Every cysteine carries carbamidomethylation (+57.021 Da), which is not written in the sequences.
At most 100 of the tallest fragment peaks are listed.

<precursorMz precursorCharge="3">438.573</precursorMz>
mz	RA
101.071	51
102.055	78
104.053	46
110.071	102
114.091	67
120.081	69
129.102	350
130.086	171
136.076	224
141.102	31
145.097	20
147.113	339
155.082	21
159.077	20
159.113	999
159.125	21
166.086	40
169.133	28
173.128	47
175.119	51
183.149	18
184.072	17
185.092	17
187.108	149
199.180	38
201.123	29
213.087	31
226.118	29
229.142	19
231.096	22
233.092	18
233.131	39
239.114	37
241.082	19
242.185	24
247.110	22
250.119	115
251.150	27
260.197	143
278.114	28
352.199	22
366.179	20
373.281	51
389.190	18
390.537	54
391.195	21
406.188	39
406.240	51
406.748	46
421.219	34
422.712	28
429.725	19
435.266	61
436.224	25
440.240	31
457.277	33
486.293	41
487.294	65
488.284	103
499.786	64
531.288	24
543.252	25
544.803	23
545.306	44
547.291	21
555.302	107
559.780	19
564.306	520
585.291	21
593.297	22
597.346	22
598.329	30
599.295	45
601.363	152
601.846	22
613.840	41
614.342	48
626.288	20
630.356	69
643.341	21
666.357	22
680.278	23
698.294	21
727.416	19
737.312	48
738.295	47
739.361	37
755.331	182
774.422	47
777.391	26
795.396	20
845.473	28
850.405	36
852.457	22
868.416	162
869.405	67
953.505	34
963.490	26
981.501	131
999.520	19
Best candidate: SVEEQRPDILK (confidence 99%)
Molecular formula: C56H96N16O20; Calculated mass: 1312.6987 Da; Share of listed intensity explained: 48%; Backbone bonds with an ion: 7 of 10; Observed mass: 1312.697 Da
Assigned peaks: 101.07 (Q immonium), 102.06 (E immonium), 129.10 (y1-H2O), 130.09 (y1-NH3), 147.11 (y1), 159.11 (a2), 187.11 (b2), 242.19 (y2-H2O), 260.20 (y2), 373.28 (y3), 435.27 (y7^2), 499.79 (y8^2), 543.25 (EEQR internal), 555.30 (y9-H2O^2), 564.31 (y9^2), 613.84 (y10^2), 614.34 (y10^2 iso1)

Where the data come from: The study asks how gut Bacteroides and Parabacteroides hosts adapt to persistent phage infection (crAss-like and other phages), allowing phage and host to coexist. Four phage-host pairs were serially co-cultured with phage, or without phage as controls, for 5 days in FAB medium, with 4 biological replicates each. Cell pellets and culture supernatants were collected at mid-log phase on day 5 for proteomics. Digestion was done with trypsin. Spectra were acquired by HCD fragmentation; the instrument was Orbitrap Exploris 480.